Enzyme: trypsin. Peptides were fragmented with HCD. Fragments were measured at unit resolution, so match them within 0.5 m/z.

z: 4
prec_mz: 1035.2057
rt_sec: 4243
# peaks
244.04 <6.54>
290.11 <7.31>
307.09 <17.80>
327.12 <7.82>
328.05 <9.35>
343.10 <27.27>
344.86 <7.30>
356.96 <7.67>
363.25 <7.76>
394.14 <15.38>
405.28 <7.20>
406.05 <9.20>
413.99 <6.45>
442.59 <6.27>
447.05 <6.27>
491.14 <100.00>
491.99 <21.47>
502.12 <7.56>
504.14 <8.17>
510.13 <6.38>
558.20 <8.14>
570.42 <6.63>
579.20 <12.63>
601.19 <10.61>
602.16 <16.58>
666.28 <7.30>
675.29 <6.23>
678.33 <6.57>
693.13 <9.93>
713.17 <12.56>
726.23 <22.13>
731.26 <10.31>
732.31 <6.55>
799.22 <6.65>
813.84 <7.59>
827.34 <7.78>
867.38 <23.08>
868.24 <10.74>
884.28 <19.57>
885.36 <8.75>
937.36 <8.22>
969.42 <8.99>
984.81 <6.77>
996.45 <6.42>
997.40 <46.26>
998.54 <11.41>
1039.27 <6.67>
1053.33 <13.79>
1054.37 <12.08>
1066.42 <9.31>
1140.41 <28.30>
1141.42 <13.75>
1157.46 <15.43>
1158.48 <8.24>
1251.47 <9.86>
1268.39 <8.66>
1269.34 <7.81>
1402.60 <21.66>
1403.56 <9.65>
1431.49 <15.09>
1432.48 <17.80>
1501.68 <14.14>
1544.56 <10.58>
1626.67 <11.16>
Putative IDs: no peptide assigned
Neutral mass: 4136.794 Da